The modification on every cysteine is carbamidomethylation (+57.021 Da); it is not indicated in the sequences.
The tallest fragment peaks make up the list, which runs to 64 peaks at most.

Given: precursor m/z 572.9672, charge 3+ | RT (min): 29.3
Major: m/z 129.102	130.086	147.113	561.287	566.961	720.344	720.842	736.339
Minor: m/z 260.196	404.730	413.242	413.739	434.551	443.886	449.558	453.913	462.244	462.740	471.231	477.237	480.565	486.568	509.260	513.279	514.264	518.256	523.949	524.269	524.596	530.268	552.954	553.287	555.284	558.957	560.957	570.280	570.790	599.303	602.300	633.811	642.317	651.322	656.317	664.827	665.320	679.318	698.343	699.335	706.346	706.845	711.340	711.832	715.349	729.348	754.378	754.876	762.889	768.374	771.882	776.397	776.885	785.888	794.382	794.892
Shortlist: {"ELDRRRDECVQLK": "95%"}
Modifications: only the fixed ones | Mass error: +3.5 ppm | Share of listed intensity explained: 50% | Species: Trichoplusia ni | Residues whose order the peaks leave open: E1-D3, E8-V10
Fragment matches: y1-H2O = 129.10, y1-NH3 = 130.09, y1 = 147.11, y2 = 260.20, b6-H2O++ = 404.73, b6++ = 413.74, y10+++ = 453.91, b7-H2O++ = 462.24, b7-NH3++ = 462.74, b4 = 514.26, y8++ = 524.27, precursor-H2O+++ = 566.96, b10-H2O++ = 656.32, b10++ = 665.32, b11-H2O++ = 720.34, b11-NH3++ = 720.84, b11++ = 729.35, y6 = 776.40, b12-H2O++ = 776.89, b12++ = 785.89

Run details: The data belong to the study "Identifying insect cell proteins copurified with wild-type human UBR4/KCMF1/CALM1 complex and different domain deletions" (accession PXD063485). Organism(s): Trichoplusia ni. Experimental condition: strain: High Five cells; material: purified recombinant human UBR4/KCMF1/CALM1 complex with copurified insect proteins; extract: HisTrap affinity and size-exclusion purification. Proteolysis was carried out with trypsin. Instrument and fragmentation method: Orbitrap Exploris 480, HCD.